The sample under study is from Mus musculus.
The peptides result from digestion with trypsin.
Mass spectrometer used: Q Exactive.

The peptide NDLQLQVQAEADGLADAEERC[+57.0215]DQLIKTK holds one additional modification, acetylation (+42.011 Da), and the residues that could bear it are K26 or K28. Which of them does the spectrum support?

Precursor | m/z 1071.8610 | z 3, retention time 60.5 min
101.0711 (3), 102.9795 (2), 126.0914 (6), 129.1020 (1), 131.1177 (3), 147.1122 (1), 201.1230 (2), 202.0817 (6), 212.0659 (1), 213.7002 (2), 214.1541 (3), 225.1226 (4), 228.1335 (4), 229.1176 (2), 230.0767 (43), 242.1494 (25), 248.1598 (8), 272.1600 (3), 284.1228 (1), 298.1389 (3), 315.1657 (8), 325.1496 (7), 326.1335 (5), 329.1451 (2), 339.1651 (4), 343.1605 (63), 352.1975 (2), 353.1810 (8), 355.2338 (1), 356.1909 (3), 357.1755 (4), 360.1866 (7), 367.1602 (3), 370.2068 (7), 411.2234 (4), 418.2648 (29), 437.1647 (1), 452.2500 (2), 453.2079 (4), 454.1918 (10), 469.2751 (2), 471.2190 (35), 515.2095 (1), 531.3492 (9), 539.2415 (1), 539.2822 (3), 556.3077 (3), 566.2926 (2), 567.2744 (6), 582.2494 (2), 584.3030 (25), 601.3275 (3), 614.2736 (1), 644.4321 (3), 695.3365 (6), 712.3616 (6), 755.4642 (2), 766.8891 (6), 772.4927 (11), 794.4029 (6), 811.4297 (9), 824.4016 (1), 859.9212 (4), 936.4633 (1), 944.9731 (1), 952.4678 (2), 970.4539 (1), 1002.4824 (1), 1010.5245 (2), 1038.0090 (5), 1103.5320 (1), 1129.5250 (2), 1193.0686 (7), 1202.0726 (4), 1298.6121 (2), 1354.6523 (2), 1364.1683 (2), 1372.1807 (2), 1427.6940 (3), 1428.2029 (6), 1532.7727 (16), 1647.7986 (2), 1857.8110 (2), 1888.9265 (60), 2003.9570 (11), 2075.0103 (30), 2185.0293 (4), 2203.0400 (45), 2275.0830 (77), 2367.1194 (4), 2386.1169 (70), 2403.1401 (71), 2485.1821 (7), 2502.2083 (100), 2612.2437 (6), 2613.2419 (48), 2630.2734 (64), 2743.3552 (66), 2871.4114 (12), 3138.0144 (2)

Modification at K26 explains y1+ at 147.1122 and y2+ at 248.1598; modification at K28 does not. It sits on K26: NDLQLQVQAEADGLADAEERC[+57.0215]DQLIK[+42.0106]TK.

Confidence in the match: 99%
Labelled peaks: 101.0711 [imm. Q], 126.0914 [imm. K(ac)-NH3], 129.1020 [y1-H2O+], 147.1122 [y1+], 201.1230 [y3-NH3++], 202.0817 [a2+], 212.0659 [b2-H2O+], 214.1541 [int LQ-CO], 228.1335 [int QV], 229.1176 [int DL], 230.0767 [b2+], 242.1494 [int LQ], 248.1598 [y2+], 272.1600 [int K[+42.0106]T], 315.1657 [a3+], 325.1496 [b3-H2O+], 326.1335 [b3-NH3+], 329.1451 [int QAE], 343.1605 [b3+], 355.2338 [int LQL], 356.1909 [int QVQ], 357.1755 [int DLQ], 370.2068 [int QLQ], 418.2648 [y3+], 453.2079 [b4-H2O+], 454.1918 [b4-NH3+], 469.2751 [int QLQV], 471.2190 [b4+], 531.3492 [y4+], 556.3077 [a5+], 566.2926 [b5-H2O+], 567.2744 [b5-NH3+], 584.3030 [b5+], 644.4321 [y5+], 695.3365 [b6-NH3+], 712.3616 [b6+], 755.4642 [y6-NH3+], 766.8891 [y12++], 772.4927 [y6+], 794.4029 [b7-NH3+], 811.4297 [b7+], 824.4016 [y13++], 859.9212 [y14++], 936.4633 [y16-NH3++], 944.9731 [y16++], 1002.4824 [y17++], 1010.5245 [b9+], 1038.0090 [y18++], 1129.5250 [y20-NH3++], 1193.0686 [y21-H2O++], 1202.0726 [y21++], 1372.1807 [y24++], 1427.6940 [y25-NH3++], 1428.2029 [y25-NH3++ iso1], 1532.7727 [y12+], 1647.7986 [y13+], 1888.9265 [y16+], 2003.9570 [y17+], 2075.0103 [y18+], 2275.0830 [y20+], 2386.1169 [y21-NH3+], 2403.1401 [y21+], 2485.1821 [y22-NH3+], 2502.2083 [y22+], 2612.2437 [y23-H2O+], 2613.2419 [y23-NH3+], 2630.2734 [y23+], 2743.3552 [y24+], 2871.4114 [y25+]